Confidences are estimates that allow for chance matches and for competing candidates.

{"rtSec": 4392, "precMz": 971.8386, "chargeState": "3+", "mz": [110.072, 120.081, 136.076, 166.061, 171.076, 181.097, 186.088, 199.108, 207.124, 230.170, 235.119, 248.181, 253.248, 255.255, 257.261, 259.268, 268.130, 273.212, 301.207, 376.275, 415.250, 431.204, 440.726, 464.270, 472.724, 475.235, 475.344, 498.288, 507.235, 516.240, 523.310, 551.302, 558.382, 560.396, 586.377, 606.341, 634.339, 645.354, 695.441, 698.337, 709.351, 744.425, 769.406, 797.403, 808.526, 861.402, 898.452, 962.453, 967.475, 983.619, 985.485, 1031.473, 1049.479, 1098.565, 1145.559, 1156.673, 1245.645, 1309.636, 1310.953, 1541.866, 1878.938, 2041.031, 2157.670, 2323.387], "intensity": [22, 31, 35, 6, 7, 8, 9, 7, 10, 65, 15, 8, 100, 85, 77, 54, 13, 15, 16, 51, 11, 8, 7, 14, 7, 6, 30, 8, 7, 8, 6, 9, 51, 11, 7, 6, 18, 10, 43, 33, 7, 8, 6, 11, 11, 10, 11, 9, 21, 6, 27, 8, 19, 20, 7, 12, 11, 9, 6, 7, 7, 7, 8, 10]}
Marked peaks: 110.072: immonium H | 120.081: immonium F | 136.076: immonium Y | 230.170: cleaved tag | 273.212: a1 | 301.207: b1 | 376.275: y1 | 464.270: b2 | 475.344: y2 | 523.310: a3 | 551.302: b3 | 558.382: y3-CH4SO | 634.339: b4-CH4SO | 695.441: y4-CH4SO | 698.337: b4 | 797.403: b5-CH4SO | 808.526: y5-CH4SO | 861.402: b5 | 898.452: b6-CH4SO | 962.453: b6 | 985.485: b7-CH4SO | 1031.473: b7-H2O | 1049.479: b7 | 1098.565: b8-CH4SO | 1156.673: y8-CH4SO | 1309.636: b9
Interpretation: (tmt)-AYSM(ox)YTSIFPTSVGQYLHM(ox)VK(tmt) (confidence 99%)
Mods: a TMT 6/10/11-plex tag on the N-terminus, oxidation on M4, oxidation on M19 and a TMT 6/10/11-plex tag on K21; Elemental formula: C128[13C]8H207N27[15N]2O37S2; Precursor mass error: +2.8 ppm; Share of listed intensity explained: 49%; From protein: Transmembrane protein (KIW84_076844, A0A9D5A412); Location: 58-78

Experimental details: Biological source: Lathyrus oleraceus subsp. oleraceus. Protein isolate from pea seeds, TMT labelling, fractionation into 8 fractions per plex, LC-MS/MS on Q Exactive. Proteins were digested with trypsin. Instrument for these spectra: Q Exactive.